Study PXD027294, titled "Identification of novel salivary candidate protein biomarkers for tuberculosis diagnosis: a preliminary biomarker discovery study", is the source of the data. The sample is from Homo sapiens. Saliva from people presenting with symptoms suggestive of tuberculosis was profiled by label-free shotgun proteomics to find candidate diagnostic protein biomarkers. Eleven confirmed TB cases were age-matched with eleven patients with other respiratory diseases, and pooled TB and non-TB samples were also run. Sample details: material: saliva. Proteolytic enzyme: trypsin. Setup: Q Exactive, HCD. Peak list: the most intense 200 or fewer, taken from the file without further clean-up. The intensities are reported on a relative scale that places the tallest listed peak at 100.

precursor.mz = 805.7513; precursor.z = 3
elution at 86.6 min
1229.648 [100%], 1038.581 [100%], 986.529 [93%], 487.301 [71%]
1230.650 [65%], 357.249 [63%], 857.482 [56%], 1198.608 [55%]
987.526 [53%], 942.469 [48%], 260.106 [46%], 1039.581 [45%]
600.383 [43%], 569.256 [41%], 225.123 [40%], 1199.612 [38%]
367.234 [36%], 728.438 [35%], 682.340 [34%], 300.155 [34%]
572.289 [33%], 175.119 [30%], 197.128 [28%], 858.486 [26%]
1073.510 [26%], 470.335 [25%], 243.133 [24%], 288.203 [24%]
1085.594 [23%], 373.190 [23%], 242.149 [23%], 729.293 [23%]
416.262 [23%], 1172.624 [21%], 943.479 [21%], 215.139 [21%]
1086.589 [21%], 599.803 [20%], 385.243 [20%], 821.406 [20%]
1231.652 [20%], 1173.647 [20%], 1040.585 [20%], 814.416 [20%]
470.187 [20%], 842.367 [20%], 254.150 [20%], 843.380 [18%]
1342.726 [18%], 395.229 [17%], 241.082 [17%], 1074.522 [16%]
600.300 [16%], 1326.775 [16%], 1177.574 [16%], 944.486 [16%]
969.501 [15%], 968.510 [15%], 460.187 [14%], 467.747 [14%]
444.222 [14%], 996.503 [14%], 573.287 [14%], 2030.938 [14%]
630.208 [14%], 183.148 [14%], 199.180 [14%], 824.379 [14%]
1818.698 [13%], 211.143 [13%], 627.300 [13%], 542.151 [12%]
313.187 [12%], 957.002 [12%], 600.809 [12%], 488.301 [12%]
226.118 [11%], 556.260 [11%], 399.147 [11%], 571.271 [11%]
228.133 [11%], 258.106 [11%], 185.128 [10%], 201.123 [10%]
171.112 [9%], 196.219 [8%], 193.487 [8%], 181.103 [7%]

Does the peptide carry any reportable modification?
No reportable modification.

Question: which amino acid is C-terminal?
Arginine [R].

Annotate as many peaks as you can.
* 175.119 = y1
* 288.203 = y2
* 416.262 = y3
* 487.301 = y4
* 600.383 = y5
* 728.438 = y6
* 857.482 = y7
* 986.529 = y8
* 1085.594 = y9
* 1172.624 = y10
* 1229.648 = y11
* 1342.726 = y12
* 260.106 = b2
* 373.190 = b3
* 444.222 = b4
* 572.289 = b5
* 942.469 = b8
* 1073.510 = b9
* 968.510 = y8-H2O
* 969.501 = y8-NH3
* 171.112 = IG internal
* 185.128 = LA internal
* 242.149 = QL internal
* 258.106 = QE internal
* 313.187 = QLA internal
* 488.301 = y4+i
* 573.287 = b5+i
* 858.486 = y7+i
* 943.479 = b8+i
* 944.486 = b8+2i
* 987.526 = y8+i
* 1074.522 = b9+i
* 1086.589 = y9+i
* 1230.650 = y11+i
* 1231.652 = y11+2i

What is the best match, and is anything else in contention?
1. MQLAQIQEMIGSVEEQLAQLR 99%

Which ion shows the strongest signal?
The peak at m/z 1229.648 is the ion y11, which here means the last 11 residues (GSVEEQLAQLR), charge 1+.

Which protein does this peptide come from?
Keratin, type I cytoskeletal 14 (KRT14, P02533), residues 368 to 388.